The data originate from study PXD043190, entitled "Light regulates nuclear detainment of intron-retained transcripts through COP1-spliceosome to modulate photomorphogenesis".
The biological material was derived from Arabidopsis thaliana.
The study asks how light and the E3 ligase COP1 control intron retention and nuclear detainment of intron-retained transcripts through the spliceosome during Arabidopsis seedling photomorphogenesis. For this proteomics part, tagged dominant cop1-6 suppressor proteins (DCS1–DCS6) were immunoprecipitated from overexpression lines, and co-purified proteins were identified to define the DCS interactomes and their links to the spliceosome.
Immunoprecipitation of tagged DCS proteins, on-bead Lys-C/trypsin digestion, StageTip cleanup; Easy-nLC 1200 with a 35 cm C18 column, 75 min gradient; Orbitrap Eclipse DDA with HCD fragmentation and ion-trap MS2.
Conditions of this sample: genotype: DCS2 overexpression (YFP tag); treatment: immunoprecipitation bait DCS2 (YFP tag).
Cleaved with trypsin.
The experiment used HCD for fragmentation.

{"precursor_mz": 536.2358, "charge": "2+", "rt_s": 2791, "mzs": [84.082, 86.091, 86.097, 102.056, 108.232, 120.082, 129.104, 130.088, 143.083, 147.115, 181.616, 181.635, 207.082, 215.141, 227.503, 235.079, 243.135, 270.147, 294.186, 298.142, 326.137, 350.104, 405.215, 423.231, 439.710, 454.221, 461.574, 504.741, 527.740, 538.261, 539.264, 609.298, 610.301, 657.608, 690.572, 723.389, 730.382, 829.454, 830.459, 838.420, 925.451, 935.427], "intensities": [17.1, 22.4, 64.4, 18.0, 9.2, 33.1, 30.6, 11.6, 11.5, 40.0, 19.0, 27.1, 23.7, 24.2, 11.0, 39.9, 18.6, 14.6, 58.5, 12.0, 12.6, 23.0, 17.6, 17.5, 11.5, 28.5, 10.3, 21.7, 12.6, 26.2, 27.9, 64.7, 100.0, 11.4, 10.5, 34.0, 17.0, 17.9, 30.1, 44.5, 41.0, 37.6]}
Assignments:
ion	m/z
immonium K-NH3	84.082
immonium L/I	86.097
immonium E	102.056
immonium F	120.082
y1-H2O	129.104
y1-NH3	130.088
y1	147.115
a2	207.082
b2	235.079
y2	294.186
b3	350.104
y3	423.231
y4	538.261
y5	609.298
Putative IDs:
1. M(+15.99)SDIADEFK: secure
Modifications: oxidation on M1
Formula: C45H70N10O18S
Mass error: -1.8 ppm
Share of listed intensity explained: 42%
Species: Arabidopsis thaliana
Observed mass: 1070.457 Da
Stretches of unproven order: M1-S2